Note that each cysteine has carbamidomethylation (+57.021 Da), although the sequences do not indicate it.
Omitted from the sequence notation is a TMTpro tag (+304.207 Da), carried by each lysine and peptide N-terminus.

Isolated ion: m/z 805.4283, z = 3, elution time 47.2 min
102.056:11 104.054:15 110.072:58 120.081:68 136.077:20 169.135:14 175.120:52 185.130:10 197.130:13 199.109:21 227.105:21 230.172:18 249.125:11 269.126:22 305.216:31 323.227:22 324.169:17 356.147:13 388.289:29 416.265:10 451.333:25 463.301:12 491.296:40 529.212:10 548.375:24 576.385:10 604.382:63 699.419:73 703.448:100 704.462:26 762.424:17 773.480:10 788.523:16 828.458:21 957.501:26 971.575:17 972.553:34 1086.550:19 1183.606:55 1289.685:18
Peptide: WIVPGGGMEPEEEPSVAAVR, 90%
PTMs: only the fixed ones | Calculated mass: 2413.2272 Da | Explained intensity: 61% | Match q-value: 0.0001 | Residues whose order the peaks leave open: P4-G7, M8-E9, P14-V16, A17-V19
Fragment ions:
m/z 102.06: imm E
m/z 104.05: imm M
m/z 169.14: internal VP-CO
m/z 175.12: y1+
m/z 197.13: internal VP
m/z 199.11: internal EP-CO
m/z 227.11: internal EP
m/z 269.13: internal PGGG
m/z 305.22: intact tag
m/z 356.15: internal EPE
m/z 416.27: y4+
m/z 463.30: a1+
m/z 491.30: b1+
m/z 529.21: internal PGGGME
m/z 576.39: a2+
m/z 604.38: b2+
m/z 699.42: y7+
m/z 703.45: b3+
m/z 828.46: y8+
m/z 957.50: y9+
m/z 971.58: b7+
m/z 1086.55: y10+
m/z 1183.61: y11+

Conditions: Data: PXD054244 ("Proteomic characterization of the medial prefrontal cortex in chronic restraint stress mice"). The sample was taken from Mus musculus. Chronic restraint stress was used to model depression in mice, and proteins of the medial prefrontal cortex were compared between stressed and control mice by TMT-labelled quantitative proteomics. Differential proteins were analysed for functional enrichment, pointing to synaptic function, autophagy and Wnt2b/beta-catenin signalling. Conditions of this sample: material: medial prefrontal cortex. Proteins were digested with trypsin. The experiment used Orbitrap Fusion Lumos as its mass spectrometer.